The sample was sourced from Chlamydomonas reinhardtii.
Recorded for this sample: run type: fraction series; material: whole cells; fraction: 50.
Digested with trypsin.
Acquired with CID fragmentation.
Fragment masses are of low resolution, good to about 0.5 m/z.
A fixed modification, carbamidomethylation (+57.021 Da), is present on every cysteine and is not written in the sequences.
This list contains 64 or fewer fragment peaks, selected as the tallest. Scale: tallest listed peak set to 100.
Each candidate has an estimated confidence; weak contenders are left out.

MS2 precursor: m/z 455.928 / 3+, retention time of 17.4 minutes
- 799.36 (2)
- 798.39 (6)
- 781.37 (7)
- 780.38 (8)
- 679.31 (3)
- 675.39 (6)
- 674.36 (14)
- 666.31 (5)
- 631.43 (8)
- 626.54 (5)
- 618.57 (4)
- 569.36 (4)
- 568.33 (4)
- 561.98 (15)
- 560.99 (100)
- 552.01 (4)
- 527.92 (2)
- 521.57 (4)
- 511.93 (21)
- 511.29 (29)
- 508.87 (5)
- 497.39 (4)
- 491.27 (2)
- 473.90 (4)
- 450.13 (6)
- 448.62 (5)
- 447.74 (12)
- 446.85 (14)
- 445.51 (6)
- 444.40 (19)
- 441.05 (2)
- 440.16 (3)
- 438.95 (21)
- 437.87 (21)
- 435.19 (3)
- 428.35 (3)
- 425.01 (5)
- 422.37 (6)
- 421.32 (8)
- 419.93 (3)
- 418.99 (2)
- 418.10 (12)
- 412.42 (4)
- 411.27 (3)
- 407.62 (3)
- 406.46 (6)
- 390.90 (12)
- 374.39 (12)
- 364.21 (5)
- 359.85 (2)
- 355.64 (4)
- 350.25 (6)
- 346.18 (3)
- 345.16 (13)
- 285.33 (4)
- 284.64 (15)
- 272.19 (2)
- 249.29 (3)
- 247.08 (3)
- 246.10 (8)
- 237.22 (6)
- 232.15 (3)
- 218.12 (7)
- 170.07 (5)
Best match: NMVIKPDAPKPR, probability 0.99
Mods: none | Theoretical neutral mass: 1364.7598 Da | Intensity explained: 42% | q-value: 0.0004 | Protein match: Protoporphyrinogen oxidase (Ppx1, Q9T0P9) | Position in protein: 478-489 | Taxon: Chlamydomonas reinhardtii | Measured neutral mass: 1364.762 Da | Residues the ladder does not order: I4-K5, P6-D7, P9-K10, P11-R12
What each peak is: 218.12 (a(2)) | 246.10 (b(2)) | 272.19 (y(2)) | 284.64 (y(5)++ or b(5)-H2O++) | 345.16 (b(3)) | 374.39 (y(10)+++) | 390.90 (y(7)++ or b(7)-H2O++) | 418.10 (y(11)+++) | 497.39 (y(4)) | 511.29 (y(9)++) | 560.99 (y(10)++) | 780.38 (y(7)) | 798.39 (b(7)) | 799.36 (b(7) 13C)